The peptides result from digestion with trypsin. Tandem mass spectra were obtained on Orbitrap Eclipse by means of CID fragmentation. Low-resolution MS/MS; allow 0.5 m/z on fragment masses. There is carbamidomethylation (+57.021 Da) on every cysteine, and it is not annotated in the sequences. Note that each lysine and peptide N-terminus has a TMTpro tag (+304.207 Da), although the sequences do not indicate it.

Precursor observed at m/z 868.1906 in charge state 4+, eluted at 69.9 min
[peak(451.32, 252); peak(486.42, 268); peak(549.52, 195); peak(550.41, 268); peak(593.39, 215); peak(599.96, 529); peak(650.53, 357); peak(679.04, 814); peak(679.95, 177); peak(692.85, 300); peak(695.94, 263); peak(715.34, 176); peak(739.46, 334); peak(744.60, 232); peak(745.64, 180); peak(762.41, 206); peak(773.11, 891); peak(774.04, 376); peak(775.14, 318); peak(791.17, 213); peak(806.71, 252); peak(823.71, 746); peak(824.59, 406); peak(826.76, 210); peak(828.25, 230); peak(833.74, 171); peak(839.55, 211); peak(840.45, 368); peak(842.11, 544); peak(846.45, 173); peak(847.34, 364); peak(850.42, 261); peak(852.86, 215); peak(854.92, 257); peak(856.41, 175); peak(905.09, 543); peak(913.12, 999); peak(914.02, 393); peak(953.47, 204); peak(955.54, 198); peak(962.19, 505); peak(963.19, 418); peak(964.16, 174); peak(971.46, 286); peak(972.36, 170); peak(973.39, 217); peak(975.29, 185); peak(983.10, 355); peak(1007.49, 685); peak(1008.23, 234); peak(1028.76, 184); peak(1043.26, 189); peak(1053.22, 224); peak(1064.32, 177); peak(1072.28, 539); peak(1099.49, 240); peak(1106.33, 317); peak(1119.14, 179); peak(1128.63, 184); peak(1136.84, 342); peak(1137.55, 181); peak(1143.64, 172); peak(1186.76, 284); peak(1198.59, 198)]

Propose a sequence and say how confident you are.
#1 FMCEVQVEGYNYTGMGNSTNKK (high)

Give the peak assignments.
451.32: y1, 593.39: y5²⁺, 650.53: y6²⁺, 679.04: y7²⁺, 744.60: y8²⁺, 773.11: y9²⁺, 823.71: y10²⁺, 905.09: y11²⁺, 962.19: y12²⁺, 1072.28: y14²⁺, 1136.84: y15²⁺, 971.46: b5, 1099.49: b6, 1198.59: b7, 913.12: b12²⁺, 983.10: b14-H2O²⁺, 715.34: a3 or y14³⁺, 972.36: b5 isotope

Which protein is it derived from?
ATP-dependent RNA helicase A (DHX9, Q08211), residues 34 to 55.

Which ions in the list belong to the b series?
b5, b6, b7 and b12.